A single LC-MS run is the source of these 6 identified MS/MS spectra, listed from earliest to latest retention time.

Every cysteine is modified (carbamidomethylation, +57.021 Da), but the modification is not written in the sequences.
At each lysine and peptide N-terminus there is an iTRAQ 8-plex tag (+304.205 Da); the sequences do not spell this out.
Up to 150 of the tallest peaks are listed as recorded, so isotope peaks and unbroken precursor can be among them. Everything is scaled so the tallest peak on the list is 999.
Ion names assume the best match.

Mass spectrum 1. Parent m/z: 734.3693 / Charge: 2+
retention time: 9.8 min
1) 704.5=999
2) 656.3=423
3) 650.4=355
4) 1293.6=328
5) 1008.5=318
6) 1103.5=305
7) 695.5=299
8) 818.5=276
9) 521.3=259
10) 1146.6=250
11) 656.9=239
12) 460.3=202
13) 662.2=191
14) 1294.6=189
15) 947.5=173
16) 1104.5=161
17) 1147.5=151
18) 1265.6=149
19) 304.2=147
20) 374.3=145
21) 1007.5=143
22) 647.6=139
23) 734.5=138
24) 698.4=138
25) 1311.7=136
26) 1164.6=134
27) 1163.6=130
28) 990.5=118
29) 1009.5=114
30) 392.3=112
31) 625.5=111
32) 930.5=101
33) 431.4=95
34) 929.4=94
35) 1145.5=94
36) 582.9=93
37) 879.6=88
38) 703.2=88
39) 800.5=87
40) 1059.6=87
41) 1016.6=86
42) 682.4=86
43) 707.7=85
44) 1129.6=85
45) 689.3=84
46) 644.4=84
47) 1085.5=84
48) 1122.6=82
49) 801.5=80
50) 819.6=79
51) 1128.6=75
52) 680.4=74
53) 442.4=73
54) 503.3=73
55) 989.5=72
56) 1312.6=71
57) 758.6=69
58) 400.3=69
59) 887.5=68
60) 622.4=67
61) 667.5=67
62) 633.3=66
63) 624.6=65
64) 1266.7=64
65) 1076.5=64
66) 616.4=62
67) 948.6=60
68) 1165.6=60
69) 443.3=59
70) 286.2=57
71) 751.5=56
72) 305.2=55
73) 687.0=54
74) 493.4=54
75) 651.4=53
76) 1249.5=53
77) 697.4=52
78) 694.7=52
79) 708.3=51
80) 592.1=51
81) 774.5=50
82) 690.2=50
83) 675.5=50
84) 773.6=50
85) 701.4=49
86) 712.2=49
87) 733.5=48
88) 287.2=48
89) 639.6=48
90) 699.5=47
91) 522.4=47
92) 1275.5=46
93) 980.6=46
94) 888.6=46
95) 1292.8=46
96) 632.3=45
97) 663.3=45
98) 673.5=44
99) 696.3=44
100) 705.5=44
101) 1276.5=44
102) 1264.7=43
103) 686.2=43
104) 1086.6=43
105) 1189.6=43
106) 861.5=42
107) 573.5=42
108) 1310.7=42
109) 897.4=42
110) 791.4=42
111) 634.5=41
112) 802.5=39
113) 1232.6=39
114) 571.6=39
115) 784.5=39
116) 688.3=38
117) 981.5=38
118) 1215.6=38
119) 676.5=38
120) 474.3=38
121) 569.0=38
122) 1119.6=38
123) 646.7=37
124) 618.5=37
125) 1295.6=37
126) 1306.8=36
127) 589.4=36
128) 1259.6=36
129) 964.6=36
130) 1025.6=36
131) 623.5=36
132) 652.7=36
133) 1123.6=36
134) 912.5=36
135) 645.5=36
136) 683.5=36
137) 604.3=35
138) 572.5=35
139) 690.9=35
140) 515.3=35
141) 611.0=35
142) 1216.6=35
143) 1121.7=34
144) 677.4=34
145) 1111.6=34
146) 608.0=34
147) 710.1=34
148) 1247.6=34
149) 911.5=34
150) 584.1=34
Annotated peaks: y2 (304.2), b1 (392.3), y3 (460.3), a2 (493.4), b2-H2O (503.3), b2 (521.3), b2 M+1 (522.4), b7++ (582.9), y4 (589.4), a3 (622.4), b3-H2O (632.3), b8++ (647.6), b3 (650.4), b3 M+1 (651.4), b4 (751.5), y6 (818.5), y6 M+1 (819.6), b5-H2O (861.5), b5 (879.6), y7-H2O (929.4), y7 (947.5), y7 M+1 (948.6), b6-H2O (990.5), b6 (1008.5), b6 M+1 (1009.5), y8 (1076.5), b7-H2O (1146.6), b7 (1164.6), b7 M+1 (1165.6), a8 (1265.6), b8 (1293.6), b8 M+1 (1294.6)
Top hit: SEETQERER
Est. probability: 0.99
Precursor error: -1.9 ppm
Share of listed intensity explained: 32%
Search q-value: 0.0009
Observed mass: 1466.724 Da
Order taken from the database: none

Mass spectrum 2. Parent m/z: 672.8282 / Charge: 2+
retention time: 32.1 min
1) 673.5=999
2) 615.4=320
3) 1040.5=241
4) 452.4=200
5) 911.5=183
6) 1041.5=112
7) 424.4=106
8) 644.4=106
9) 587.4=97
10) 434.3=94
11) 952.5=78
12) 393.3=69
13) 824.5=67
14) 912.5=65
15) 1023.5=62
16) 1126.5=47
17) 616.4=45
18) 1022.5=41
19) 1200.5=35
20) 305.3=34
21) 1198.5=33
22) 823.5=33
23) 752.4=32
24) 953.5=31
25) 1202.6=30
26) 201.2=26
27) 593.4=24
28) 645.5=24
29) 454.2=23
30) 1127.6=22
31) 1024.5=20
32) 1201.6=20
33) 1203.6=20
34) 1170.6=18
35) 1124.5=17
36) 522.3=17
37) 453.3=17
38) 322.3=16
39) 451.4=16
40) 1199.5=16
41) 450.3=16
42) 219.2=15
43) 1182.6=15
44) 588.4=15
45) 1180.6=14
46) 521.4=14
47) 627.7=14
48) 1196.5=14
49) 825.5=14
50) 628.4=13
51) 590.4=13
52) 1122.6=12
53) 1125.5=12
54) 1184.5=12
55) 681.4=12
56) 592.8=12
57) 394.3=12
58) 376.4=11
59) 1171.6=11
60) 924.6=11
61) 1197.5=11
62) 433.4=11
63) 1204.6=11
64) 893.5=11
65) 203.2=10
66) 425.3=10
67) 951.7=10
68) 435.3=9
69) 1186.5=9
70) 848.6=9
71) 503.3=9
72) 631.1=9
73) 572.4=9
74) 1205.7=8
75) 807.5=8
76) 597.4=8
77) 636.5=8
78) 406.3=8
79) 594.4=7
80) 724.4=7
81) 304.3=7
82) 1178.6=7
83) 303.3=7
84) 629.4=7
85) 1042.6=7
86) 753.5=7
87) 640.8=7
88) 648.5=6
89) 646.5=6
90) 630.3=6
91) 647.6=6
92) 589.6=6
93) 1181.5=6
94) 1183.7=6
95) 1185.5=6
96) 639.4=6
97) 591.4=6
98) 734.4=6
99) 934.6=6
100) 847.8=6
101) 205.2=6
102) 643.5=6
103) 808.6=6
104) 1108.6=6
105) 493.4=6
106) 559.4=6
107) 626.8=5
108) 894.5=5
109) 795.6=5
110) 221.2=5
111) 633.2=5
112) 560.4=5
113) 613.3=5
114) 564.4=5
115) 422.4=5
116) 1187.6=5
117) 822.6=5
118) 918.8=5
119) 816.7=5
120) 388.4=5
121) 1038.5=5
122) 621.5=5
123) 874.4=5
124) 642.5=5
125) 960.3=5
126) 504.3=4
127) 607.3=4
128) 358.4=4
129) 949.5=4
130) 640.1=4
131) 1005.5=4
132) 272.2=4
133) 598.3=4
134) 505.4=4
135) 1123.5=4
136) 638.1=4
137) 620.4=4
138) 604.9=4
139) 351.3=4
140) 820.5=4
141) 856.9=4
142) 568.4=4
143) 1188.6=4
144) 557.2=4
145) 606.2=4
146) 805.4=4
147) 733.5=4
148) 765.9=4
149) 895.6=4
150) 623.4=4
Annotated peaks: y2-H2O (304.3), y2-NH3 (305.3), y2 (322.3), y3 (393.3), y3 M+1 (394.3), a1 (406.3), b1 (434.3), b1 M+1 (435.3), b2-H2O (503.3), b2 (521.4), y4 (522.3), y5 (593.4), y5 M+1 (594.4), b3 (681.4), a4 (724.4), b4 (752.4), b4 M+1 (753.5), b5 (823.5), y7 (824.5), y7 M+1 (825.5), y8-H2O (893.5), y8-H2O M+1 (894.5), y8 (911.5), y8 M+1 (912.5), b6 (952.5), b6 M+1 (953.5), b7 (1023.5), b7 M+1 (1024.5), b8 (1170.6), b8 M+1 (1171.6)
Top hit: ESCAAEAFR
Est. probability: 0.99
Precursor error: -2.1 ppm
Share of listed intensity explained: 23%
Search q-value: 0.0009
Observed mass: 1343.642 Da
Order taken from the database: none

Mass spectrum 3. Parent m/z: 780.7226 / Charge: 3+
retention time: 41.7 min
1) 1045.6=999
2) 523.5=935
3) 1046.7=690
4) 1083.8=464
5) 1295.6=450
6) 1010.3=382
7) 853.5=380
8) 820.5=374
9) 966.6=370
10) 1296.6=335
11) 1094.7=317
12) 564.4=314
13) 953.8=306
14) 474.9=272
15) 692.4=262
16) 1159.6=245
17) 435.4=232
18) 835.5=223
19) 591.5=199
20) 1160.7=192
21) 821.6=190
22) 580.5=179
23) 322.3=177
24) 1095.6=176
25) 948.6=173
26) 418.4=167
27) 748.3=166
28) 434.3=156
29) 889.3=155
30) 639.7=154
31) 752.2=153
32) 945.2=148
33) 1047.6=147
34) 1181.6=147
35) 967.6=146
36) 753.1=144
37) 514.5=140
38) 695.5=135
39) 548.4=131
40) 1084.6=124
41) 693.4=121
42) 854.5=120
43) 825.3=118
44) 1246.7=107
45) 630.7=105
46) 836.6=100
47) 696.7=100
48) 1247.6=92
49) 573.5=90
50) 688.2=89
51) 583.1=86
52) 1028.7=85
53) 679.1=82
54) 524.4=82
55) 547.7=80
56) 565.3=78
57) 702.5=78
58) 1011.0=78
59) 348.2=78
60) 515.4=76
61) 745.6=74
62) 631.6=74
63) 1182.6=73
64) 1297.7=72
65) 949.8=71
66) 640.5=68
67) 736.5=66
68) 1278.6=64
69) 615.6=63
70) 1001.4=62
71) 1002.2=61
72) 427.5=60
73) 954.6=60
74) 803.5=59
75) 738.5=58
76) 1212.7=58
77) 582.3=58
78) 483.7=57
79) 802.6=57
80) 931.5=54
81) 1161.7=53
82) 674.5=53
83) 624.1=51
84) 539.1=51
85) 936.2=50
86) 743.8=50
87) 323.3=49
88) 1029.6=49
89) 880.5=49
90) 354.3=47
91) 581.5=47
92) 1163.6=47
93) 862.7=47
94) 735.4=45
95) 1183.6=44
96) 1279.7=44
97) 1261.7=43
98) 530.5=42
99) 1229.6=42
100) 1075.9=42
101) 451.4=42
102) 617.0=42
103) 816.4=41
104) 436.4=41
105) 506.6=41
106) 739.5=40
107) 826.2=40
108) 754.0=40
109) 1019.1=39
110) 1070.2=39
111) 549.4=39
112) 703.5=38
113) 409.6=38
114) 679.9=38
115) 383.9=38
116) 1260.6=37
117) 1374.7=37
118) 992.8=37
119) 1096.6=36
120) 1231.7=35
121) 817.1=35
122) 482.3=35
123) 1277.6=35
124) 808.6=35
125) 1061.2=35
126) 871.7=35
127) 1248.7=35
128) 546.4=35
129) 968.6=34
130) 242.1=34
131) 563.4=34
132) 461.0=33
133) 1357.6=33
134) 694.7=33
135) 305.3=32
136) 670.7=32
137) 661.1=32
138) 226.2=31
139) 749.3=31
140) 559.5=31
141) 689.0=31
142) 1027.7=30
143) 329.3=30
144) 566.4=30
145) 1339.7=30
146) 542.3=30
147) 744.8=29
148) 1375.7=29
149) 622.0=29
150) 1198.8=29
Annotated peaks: y2-NH3 (305.3), y2 (322.3), b1 (434.3), y3 (435.4), y3 M+1 (436.4), y7++ (474.9), y8-H2O++ (514.5), y8++ (523.5), y4-H2O (546.4), b2 (548.4), b2 M+1 (549.4), y4 (564.4), y4 M+1 (565.3), y9++ (580.5), b8++ (591.5), y5-H2O (674.5), y11-H2O++ (679.1), y11++ or b10-H2O++ (688.2), y5 (692.4), y5 M+1 (693.4), b3 (695.5), y6-NH3 (803.5), y6 (820.5), y6 M+1 (821.6), b12++ (825.3), b5-H2O (835.5), b5-H2O M+1 (836.6), b5 (853.5), b5 M+1 (854.5), b13++ (889.3), y7 (948.6), y7 M+1 (949.8), b14++ or y16++ (953.8), b6 (966.6), b6 M+1 (967.6), b15++ (1010.3), y8 (1045.6), y8 M+1 (1046.7), b16++ (1083.8), b7 (1094.7), b7 M+1 (1095.6), y9 (1159.6), y9 M+1 (1160.7), b8 (1181.6), b8 M+1 (1182.6), y10 (1246.7), y10 M+1 (1247.6), b9 (1295.6), b9 M+1 (1296.6)
Top hit: ENM[Oxidation]ASLQSNPQQQELFR
Est. probability: 0.99
Precursor error: -1.0 ppm
Share of listed intensity explained: 66%
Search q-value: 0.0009
Observed mass: 2339.146 Da
Order taken from the database: A4-S5

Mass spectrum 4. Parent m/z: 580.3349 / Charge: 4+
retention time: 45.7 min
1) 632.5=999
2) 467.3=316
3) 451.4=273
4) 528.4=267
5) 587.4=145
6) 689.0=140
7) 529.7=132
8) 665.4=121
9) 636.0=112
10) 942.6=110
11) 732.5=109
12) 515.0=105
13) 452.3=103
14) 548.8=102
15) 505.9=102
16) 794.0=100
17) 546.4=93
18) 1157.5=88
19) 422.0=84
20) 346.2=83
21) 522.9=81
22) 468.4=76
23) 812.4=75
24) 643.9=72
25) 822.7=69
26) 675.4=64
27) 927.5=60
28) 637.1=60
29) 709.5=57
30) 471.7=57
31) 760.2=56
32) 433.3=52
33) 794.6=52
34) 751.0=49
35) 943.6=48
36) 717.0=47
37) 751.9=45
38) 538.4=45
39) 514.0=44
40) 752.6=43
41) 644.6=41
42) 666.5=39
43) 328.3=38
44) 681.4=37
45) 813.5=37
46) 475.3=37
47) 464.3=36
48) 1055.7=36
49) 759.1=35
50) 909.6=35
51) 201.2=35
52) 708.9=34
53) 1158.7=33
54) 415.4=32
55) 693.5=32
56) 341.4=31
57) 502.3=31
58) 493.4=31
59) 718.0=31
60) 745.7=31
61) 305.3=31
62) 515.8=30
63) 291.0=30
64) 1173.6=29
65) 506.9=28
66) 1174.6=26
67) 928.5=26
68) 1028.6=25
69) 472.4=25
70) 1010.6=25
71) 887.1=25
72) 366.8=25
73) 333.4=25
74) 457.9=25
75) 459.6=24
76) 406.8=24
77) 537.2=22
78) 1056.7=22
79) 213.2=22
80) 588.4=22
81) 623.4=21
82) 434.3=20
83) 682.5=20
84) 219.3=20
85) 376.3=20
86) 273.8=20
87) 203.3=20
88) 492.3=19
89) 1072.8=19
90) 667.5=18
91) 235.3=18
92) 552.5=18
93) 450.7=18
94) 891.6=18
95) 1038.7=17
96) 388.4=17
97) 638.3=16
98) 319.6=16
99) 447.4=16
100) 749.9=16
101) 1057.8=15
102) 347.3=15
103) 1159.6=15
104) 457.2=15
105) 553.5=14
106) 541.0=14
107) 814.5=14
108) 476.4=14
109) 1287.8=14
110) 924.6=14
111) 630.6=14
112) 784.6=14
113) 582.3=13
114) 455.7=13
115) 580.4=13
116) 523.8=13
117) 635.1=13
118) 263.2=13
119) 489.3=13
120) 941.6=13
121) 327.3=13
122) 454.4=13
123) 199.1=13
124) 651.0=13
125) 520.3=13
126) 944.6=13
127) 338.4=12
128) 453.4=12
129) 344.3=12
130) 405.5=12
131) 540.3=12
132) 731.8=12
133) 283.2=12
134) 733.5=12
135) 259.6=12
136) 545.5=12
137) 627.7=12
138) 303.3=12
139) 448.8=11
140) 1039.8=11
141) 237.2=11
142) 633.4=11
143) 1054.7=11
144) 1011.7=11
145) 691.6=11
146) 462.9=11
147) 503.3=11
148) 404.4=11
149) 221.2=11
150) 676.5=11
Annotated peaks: b1 (376.3), y8+++ (422.0), y1 (451.4), y1 M+1 (452.3), b8++ or b3-H2O (528.4), y11+++ (529.7), b3 (546.4), y12+++ (548.8), y8++ (632.5), b4 (675.4), b4 M+1 (676.5), y9++ (689.0), b5 (732.5), b5 M+1 (733.5), y10++ (745.7), y11++ (794.0), y12++ (822.7), y13++ (887.1), b7 (942.6), b8 (1055.7), b8 M+1 (1056.7)
Top hit: AGIEGPLLPSEVERDK
Est. probability: 0.99
Precursor error: +0.1 ppm
Share of listed intensity explained: 40%
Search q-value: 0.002
Observed mass: 2317.310 Da
Order taken from the database: G2-I3, P9-D15

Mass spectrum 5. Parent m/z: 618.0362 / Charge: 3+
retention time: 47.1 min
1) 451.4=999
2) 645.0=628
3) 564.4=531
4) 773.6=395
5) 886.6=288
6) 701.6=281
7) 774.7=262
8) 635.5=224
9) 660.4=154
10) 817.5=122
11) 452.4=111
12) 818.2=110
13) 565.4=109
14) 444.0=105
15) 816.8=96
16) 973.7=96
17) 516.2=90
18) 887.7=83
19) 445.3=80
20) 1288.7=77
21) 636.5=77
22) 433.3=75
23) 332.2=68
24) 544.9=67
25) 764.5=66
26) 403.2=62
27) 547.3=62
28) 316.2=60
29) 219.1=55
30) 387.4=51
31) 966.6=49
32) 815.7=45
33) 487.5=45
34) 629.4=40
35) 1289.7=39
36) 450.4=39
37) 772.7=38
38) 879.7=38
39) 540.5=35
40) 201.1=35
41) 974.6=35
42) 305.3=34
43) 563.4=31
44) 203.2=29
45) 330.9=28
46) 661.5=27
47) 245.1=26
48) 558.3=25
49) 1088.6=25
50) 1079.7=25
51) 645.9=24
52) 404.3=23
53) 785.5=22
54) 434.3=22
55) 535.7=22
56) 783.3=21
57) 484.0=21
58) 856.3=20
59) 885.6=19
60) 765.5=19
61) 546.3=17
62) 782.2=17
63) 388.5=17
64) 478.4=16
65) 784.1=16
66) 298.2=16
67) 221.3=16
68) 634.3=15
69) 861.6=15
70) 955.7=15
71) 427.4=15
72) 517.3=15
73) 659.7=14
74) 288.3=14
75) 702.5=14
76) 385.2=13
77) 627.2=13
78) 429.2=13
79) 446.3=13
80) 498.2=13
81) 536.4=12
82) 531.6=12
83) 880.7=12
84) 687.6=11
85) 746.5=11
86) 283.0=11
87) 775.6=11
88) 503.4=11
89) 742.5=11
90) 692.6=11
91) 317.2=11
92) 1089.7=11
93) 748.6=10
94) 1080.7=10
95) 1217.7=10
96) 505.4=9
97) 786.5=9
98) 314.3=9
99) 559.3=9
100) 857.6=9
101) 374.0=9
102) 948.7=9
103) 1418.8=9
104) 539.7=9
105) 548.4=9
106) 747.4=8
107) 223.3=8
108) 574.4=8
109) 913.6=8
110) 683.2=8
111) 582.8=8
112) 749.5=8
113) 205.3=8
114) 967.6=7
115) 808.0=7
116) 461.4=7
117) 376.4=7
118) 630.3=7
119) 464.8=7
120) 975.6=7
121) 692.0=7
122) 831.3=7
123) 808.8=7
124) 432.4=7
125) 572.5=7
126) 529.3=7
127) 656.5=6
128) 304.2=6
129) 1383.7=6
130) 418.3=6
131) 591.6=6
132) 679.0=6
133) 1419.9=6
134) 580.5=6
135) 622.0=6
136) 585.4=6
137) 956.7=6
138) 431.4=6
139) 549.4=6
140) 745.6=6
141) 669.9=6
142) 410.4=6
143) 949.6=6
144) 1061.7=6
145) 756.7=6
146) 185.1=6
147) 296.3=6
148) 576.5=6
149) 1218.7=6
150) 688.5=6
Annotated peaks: b5++ (444.0), y1 (451.4), y1 M+1 (452.4), y6++ (484.0), b6++ (487.5), y7++ (540.5), b7++ (544.9), b2 (547.3), b2 M+1 (548.4), y2 (564.4), y2 M+1 (565.4), y3 (635.5), y3 M+1 (636.5), b9++ (645.0), b3 (660.4), b3 M+1 (661.5), b10++ or y10-H2O++ (701.6), y4 (764.5), y4 M+1 (765.5), b4 (773.6), b5 (886.6), b5 M+1 (887.7), y6 (966.6), y6 M+1 (967.6), b6 (973.7), b6 M+1 (974.6), y7 (1079.7), y7 M+1 (1080.7), b7 (1088.6), b7 M+1 (1089.7), b9 (1288.7), b9 M+1 (1289.7)
Top hit: QNLILSDEAIK
Est. probability: 0.99
Precursor error: -3.2 ppm
Share of listed intensity explained: 65%
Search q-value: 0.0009
Observed mass: 1851.087 Da
Order taken from the database: Q1-N2

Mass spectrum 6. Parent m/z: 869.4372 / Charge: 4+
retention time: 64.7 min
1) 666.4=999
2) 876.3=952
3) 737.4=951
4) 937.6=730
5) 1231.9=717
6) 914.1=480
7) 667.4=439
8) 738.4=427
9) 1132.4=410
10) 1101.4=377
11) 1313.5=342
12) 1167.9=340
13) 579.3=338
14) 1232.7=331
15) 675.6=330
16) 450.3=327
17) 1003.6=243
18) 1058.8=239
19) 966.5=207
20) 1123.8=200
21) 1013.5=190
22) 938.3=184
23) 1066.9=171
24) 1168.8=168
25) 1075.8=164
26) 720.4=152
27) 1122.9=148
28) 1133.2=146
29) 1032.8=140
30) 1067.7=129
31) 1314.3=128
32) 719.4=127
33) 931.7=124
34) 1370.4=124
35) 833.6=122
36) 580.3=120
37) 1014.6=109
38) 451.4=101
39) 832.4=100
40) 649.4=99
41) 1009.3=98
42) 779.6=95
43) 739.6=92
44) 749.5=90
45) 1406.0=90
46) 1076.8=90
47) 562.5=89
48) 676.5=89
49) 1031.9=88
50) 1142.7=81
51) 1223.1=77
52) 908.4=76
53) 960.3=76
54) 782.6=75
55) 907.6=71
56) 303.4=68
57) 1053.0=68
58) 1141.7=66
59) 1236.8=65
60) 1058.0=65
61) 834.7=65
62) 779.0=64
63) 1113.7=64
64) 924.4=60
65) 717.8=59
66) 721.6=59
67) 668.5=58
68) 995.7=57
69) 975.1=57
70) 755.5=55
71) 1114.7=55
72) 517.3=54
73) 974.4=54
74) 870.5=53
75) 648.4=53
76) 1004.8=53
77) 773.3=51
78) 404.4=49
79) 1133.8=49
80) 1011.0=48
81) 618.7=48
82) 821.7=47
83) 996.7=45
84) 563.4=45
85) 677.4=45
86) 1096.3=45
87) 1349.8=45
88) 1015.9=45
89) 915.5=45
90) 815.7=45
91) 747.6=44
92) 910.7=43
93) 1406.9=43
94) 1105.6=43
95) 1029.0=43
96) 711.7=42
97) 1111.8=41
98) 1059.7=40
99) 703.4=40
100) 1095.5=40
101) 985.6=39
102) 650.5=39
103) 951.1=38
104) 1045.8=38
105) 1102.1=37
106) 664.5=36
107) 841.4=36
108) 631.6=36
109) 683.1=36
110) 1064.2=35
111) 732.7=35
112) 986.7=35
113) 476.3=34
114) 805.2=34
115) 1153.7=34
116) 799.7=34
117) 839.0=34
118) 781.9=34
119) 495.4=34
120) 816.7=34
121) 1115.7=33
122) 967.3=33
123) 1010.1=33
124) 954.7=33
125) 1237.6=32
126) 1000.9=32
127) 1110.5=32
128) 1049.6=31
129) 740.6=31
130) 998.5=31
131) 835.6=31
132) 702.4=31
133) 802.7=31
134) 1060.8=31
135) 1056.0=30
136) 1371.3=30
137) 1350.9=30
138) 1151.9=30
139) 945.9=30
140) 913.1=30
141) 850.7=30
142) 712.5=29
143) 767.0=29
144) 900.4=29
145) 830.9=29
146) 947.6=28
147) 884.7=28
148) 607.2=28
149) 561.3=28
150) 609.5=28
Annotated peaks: b1 (404.4), y3 (450.3), y3 M+1 (451.4), b2 (517.3), y4-H2O (561.3), y4 (579.3), y4 M+1 (580.3), y5-H2O (648.4), y5-NH3 (649.4), y5-NH3 M+1 (650.5), y5 (666.4), y5 M+1 (667.4), b10++ (675.6), y6-H2O (719.4), y6-NH3 (720.4), y6-NH3 M+1 (721.6), y6 (737.4), y6 M+1 (738.4), y7-H2O (832.4), y7-NH3 (833.6), y7-NH3 M+1 (834.7), y8 (1013.5), y8 M+1 (1014.6), b17++ (1031.9), b18++ (1075.8), b19++ (1132.4), y9 (1141.7), b20++ (1167.9), b21++ (1231.9), b22++ (1313.5), b10 (1349.8), b10 M+1 (1350.9)
Top hit: VLSTNTSDNIGGVHFTDSLAQYLASEFQR
Est. probability: 0.99
Precursor error: -5.0 ppm
Share of listed intensity explained: 43%
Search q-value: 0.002
Observed mass: 3473.720 Da
Order taken from the database: S3-I10, G11-D17, F27-R29

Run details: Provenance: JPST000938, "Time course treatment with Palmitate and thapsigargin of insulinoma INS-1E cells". Species of origin: Rattus rattus. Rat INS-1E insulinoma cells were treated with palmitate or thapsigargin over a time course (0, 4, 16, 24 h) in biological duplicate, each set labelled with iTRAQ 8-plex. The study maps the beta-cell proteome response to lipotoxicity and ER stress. Proteins digested, iTRAQ 8-plex labelled, pooled, fractionated by liquid chromatography (fractions each run separately), analysed by LC-MS/MS on LTQ Orbitrap Velos. The sample: material: INS-1E insulinoma cells; strain: INS-1E. For digestion, trypsin was used. Fragmentation by CID; spectra measured on LTQ Orbitrap Velos. Fragment m/z values are accurate only to about 0.5.